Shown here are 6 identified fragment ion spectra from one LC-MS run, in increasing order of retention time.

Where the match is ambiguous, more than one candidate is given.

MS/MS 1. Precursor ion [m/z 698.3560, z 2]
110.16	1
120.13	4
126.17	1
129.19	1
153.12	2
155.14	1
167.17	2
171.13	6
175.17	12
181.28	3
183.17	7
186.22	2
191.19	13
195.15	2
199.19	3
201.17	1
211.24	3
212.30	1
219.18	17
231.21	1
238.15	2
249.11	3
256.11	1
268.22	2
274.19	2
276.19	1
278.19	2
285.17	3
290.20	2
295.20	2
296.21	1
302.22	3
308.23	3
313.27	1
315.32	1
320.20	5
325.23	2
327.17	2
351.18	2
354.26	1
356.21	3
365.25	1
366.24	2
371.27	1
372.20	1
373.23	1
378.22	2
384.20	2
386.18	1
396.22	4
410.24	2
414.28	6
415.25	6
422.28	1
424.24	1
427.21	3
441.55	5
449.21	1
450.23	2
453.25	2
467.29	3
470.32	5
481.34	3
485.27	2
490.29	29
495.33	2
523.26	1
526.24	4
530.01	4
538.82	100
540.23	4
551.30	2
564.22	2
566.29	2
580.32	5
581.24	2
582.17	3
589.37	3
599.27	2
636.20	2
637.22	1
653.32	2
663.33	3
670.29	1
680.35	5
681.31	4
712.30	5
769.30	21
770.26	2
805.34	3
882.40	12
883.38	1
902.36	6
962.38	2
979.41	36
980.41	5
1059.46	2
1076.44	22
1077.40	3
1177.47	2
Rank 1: AFTPPLGGEVHDR (near certain)
Backbone bonds with an ion: 9 of 12
Peak annotations: y10++ = 538.82; y9 = 979.41; y9++ = 490.29; y10 = 1076.44; y7 = 769.30; b2 = 219.18; a2 = 191.19; y8 = 882.40; y1 = 175.17; b3 = 320.20; y9 13C = 980.41; y6 = 712.30; y4 = 526.24; Imm-F = 120.13; y10 13C = 1077.40; b3-H2O = 302.22; y3 = 427.21; y11++ = 589.37; a6 = 599.27; y11 = 1177.47; y7 13C = 770.26; y8 13C = 883.38

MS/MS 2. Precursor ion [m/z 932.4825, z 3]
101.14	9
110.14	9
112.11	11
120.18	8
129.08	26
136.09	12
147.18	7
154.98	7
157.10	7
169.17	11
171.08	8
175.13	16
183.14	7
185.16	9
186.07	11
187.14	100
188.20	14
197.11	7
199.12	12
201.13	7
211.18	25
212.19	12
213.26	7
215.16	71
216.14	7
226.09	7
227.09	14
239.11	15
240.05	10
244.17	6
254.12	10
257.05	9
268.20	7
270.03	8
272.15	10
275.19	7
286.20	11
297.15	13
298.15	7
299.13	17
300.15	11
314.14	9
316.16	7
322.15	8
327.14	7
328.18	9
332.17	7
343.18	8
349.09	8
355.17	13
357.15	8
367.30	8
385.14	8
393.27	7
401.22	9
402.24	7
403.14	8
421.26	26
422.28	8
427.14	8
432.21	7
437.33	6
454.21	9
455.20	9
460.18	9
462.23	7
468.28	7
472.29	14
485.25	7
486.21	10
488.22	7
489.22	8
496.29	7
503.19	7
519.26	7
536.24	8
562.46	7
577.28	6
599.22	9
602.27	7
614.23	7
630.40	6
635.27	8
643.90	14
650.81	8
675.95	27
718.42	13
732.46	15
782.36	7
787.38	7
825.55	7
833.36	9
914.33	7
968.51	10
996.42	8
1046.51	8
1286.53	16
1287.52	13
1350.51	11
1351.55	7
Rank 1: TLLGQQGYATLADIPEKVDM[Oxidation]VDVFR (near certain)
Backbone bonds with an ion: 13 of 24
Peak annotations: a2 = 187.14; b2 = 215.16; y11++ = 675.95; y3 = 421.26; y3++ = 211.18; y1 = 175.13; y12++ = 732.46; Imm-Y = 136.09; y11 = 1350.51; b3 = 328.18; y5 = 635.27; b4 = 385.14; y8 = 996.42; b4-H2O = 367.30; Imm-F = 120.18; y2 = 322.15; y4 = 536.24; y3 13C = 422.28; y1-H2O = 157.10; y6 = 782.36; y11 13C = 1351.55; b2-H2O = 197.11; b5-NH3 = 496.29; y14++ = 825.55; y4-NH3 = 519.26

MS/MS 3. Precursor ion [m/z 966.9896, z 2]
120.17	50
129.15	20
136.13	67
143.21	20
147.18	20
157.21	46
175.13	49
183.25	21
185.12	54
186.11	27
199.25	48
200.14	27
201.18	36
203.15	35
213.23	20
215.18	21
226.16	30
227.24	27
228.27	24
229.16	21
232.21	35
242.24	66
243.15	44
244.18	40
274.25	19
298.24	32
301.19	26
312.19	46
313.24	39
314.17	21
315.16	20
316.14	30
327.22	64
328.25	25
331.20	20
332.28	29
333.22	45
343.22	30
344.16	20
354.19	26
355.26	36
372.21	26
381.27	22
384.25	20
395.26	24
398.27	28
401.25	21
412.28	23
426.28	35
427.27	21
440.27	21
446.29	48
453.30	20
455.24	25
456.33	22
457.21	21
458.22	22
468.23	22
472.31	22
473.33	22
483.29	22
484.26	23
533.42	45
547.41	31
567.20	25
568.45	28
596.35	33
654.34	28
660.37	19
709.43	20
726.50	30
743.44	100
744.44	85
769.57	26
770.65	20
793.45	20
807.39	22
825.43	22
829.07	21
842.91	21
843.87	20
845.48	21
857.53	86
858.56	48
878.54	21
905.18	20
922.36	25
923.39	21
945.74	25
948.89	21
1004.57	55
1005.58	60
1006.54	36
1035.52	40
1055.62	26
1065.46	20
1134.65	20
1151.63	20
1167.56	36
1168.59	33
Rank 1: MAENPQQVLDFLTDLAK (near certain)
Backbone bonds with an ion: 10 of 16
Peak annotations: b2-H2O = 185.12; Imm-F = 120.17; a2 = 175.13; y4 or b4 = 446.29; y9 = 1035.52; b2 = 203.15; y5 = 547.41; b3 = 332.28; b6-NH3 = 654.34; y8 = 922.36; y7 = 807.39; y3 = 331.20; y10 = 1134.65; y1 = 147.18; y1-H2O = 129.15; y6 = 660.37

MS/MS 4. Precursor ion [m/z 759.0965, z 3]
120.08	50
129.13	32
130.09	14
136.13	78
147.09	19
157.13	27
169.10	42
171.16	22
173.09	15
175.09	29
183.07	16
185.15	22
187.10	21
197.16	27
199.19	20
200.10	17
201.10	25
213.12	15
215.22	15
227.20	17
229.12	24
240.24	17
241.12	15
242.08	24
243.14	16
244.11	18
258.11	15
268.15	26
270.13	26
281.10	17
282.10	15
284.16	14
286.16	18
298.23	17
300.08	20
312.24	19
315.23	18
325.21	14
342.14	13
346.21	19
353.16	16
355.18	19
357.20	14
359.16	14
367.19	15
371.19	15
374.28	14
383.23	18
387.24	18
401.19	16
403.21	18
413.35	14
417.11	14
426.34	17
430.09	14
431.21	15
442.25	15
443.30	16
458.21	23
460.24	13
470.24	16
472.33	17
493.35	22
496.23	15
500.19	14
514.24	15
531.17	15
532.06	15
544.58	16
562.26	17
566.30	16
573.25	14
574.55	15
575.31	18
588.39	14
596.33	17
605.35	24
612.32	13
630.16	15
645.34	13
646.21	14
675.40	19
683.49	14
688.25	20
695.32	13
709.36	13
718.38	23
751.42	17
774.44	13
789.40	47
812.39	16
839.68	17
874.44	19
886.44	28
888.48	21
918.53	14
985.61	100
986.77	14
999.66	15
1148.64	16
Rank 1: VALM[Oxidation]MPNLLQYPVALFGILR (very likely); VALMM[Oxidation]PNLLQYPVALFGILR (long shot)
Same sequence; the site is what is uncertain.
Backbone bonds with an ion: 15 of 19
Peak annotations (first sequence): y9 = 985.61; Imm-Y = 136.13; Imm-F = 120.08; y7 = 789.40; y1 = 175.09; b8 = 886.44; y1-H2O = 157.13; y5 = 605.35; y6 = 718.38; y4 = 458.21; b2 = 171.16; y8 = 888.48; b5 = 562.26; y3 = 401.19; y10 = 1148.64; b9 = 999.66; b4 = 431.21; y9 13C = 986.77; b3 = 284.16; y12++ = 695.32

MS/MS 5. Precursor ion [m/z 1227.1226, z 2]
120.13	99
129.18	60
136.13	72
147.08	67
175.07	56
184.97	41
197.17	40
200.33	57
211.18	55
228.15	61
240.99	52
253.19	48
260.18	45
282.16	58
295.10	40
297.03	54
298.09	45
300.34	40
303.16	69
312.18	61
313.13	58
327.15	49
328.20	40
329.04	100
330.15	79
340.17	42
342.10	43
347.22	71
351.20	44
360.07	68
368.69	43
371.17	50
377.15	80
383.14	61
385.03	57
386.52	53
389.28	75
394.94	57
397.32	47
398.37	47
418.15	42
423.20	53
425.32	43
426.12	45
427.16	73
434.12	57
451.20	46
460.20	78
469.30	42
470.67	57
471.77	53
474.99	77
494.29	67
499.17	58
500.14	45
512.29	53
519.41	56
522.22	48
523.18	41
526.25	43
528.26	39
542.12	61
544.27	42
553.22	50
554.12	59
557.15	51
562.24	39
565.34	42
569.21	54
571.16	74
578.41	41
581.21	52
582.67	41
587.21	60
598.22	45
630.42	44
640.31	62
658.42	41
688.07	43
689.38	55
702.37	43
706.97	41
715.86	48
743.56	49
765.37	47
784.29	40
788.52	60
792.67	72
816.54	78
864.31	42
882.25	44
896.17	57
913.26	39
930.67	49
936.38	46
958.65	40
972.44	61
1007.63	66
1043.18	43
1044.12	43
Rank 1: FAQFTSLQSDLENGVNLEATIR (very likely)
Backbone bonds with an ion: 6 of 21
Peak annotations: y7 = 816.54; y3 = 389.28; b3 = 347.22; b4 = 494.29; y1 = 175.07; y6 = 702.37

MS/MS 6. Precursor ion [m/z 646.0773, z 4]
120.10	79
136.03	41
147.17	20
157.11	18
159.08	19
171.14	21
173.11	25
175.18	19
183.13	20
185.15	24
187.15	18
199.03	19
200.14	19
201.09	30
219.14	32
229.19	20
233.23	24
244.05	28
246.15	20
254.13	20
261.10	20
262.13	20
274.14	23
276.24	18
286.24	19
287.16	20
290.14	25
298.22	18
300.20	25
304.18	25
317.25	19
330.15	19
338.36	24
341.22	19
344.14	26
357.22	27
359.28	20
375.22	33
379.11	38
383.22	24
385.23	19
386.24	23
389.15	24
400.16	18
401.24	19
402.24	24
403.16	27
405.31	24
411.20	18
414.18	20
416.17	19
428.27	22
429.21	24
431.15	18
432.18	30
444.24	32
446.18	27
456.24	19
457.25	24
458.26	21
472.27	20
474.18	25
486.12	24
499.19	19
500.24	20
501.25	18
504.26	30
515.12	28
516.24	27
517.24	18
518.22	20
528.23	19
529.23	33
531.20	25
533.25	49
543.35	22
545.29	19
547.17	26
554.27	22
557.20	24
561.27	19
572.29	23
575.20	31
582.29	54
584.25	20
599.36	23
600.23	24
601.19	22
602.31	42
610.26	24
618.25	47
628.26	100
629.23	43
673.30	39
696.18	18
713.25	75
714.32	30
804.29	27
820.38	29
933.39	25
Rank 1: FPDPAANPYLC[Carbamidomethyl]FAALLM[Oxidation]AGLDGIK (near certain)
Backbone bonds with an ion: 10 of 23
Peak annotations: Imm-F = 120.10; b7 = 713.25; y6 = 602.31; Imm-Y = 136.03; y7 = 673.30; y4 = 432.18; b7 13C = 714.32; y8 = 820.38; y9 = 933.39; b4 = 457.25; y4-H2O = 414.18; y6-H2O = 584.25; b5 = 528.23; y5 = 545.29; y3 = 317.25

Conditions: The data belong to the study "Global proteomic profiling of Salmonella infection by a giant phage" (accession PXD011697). Organism: Salmonella phage SPN3US. Conditions of this sample: material: cells; medium: M9CA medium with glucose. The enzyme used for digestion was trypsin. MS instrument: Orbitrap Fusion Lumos. The fragment scans are low resolution (about ±0.5 m/z).